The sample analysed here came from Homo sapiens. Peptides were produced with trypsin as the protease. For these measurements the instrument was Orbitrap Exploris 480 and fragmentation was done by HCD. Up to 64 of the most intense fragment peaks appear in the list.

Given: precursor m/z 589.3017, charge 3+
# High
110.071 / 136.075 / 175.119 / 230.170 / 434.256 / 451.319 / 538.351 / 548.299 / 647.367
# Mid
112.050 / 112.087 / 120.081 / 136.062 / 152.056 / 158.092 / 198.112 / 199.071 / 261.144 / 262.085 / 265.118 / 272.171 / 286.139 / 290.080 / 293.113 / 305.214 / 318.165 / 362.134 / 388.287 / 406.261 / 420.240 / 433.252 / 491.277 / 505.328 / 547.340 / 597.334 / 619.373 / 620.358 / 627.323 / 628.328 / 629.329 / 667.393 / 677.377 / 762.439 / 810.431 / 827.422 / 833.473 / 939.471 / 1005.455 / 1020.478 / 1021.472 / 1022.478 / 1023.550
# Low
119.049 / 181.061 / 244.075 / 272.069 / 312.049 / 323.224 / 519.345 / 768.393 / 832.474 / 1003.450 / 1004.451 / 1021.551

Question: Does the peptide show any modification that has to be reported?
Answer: Yes, the following: a TMTpro tag on the N-terminus, carbamidomethylation on C7 and a TMTpro tag on K10.

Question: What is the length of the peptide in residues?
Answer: Length: 10 residues.

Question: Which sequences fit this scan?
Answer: [TMTpro]-DAGVYEC[Carbamidomethyl]ESK[TMTpro] (99%)

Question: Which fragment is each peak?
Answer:
imm Y 136.075
b4 647.367
b3 548.299
y2 538.351
y1 451.319
a4 619.373
tag ion 305.214
b5 810.431
y3 667.393
b2 491.277
b1 420.240
b6 939.471
y4 827.422

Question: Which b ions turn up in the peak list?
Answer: b1, b2, b3, b4, b5 and b6.

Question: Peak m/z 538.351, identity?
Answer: m/z 538.351: y2, the last 2 residues (SK), charge 1+.